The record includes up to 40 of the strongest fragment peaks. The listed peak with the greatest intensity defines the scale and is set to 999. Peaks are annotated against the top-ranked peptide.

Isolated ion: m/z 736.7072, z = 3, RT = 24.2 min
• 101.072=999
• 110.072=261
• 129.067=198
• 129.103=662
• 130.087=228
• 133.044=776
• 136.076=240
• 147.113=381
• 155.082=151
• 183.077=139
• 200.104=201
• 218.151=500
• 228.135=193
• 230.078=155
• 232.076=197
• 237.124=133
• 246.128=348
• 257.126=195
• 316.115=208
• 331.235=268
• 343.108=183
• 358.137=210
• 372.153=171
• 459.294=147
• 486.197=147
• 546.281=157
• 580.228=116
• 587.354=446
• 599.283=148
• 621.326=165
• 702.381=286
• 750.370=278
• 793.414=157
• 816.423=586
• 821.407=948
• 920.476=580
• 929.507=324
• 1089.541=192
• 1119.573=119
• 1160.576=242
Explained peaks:
- Imm-Q, 101.072
- internal GA, 129.067
- y1-H2O, 129.103
- y1-NH3, 130.087
- Imm-C(cam), 133.044
- Imm-Y, 136.076
- y1, 147.113
- internal QA, 200.104
- y2, 218.151
- internal VQ, 228.135
- internal ND, 230.078
- internal AC(+57.02), 232.076
- internal GAQ, 257.126
- internal DEA, 316.115
- y3, 331.235
- internal NDGA, 358.137
- internal DGAQ, 372.153
- y4, 459.294
- y6, 587.354
- b5, 621.326
- y7, 702.381
- b6, 750.370
- a7, 793.414
- y8, 816.423
- b7, 821.407
- b8, 920.476
- y9, 929.507
- y10, 1089.541
- b10, 1119.573
- y11, 1160.576
Peptide: KLTYDEAVQAC(+57.02)LNDGAQIAK (confident, 99%)
Elemental formula: C94H154N26O33S
Monoisotopic mass: 2207.0892 Da
Precursor mass error: +4.8 ppm
Intensity explained: 85%
Cleavages seen: 14 of 19
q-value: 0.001
Species: Homo sapiens
Neutral mass: 2207.100 Da
Cleavage: one end was not made by the enzyme
Residues whose order the peaks leave open: K1-D5, G15-A16

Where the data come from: The biological material was derived from Homo sapiens. Experimental condition: material: articular cartilage; extract: deep zone. The peptides result from digestion with trypsin. Instrument used: Q Exactive.